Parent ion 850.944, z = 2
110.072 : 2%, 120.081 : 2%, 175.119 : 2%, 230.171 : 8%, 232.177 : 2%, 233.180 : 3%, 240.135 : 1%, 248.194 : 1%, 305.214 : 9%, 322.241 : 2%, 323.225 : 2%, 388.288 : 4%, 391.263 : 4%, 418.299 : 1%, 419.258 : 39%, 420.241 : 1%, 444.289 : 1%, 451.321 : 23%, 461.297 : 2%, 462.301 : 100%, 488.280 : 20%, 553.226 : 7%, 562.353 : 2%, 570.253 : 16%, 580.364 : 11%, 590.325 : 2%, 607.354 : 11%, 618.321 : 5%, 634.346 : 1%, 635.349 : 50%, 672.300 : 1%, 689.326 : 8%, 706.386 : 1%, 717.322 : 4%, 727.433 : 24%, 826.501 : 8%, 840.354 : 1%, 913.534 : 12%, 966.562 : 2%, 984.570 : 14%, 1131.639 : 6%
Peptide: (+304.21)-NC(+47.98)FASVFEK(+304.21) (0.90)
Mods: a TMTpro tag on the N-terminus, trioxidation on C2 and a TMTpro tag on K9
Matched intensity: 46%
Bonds covered: 8 of 8
Source protein: Actin-related protein 2/3 complex subunit 2 (ARPC2, O15144)
Position in protein: 119-127
Ions assigned: 451.321 -> y1 | 580.364 -> y2 | 727.433 -> y3 | 826.501 -> y4 | 913.534 -> y5 | 984.570 -> y6 | 1131.639 -> y7 | 419.258 -> b1 | 570.253 -> b2 | 717.322 -> b3 | 562.353 -> y2-H2O | 966.562 -> y6-H2O | 553.226 -> b2-NH3 | 391.263 -> a1 | 689.326 -> a3 | 120.081 -> immonium F | 305.214 -> cleaved tag

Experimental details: This sample is of Homo sapiens origin. Enzymatic digestion was performed using trypsin. Analysis was carried out on Q Exactive HF-X. Peaks come from MaxQuant's processed lists, in which most multiply charged fragments are given as 1+.